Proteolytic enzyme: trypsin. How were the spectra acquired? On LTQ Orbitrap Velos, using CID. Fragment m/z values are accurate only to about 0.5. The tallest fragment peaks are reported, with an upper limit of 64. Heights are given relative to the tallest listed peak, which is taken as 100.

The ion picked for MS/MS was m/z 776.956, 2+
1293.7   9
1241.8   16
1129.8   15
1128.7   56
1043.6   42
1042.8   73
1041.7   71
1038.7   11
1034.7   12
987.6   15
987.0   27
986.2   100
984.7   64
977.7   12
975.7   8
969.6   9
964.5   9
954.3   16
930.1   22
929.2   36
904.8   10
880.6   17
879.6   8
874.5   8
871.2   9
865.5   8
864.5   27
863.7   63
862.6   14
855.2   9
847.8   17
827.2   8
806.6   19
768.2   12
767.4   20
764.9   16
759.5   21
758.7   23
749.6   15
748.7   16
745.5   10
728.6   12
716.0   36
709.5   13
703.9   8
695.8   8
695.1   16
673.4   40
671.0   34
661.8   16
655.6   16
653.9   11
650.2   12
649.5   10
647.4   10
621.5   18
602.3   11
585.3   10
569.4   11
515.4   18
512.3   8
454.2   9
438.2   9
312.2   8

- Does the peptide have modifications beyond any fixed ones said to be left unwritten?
  No, there is none to report.

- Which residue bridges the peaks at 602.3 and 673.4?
  Taking the difference yields 71.1, in agreement with alanine (A), residue mass 71.0.

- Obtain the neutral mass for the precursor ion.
  With 1.00728 as the proton mass, (m/z − 1.00728) × 2 = 1551.897 Da.

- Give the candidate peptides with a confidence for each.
  IVVLSGPTIAQEVAR (firm, 99%)

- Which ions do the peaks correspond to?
  312.2 b3, 512.3 b5, 569.4 b6, 585.3 y5-NH3, 602.3 y5, 621.5 y12++, 671.0 y13++, 673.4 y6, 862.6 b9-H2O, 880.6 b9, 984.7 y9, 1041.7 y10, 1128.7 y11, 1129.8 y11 isotope, 1241.8 y12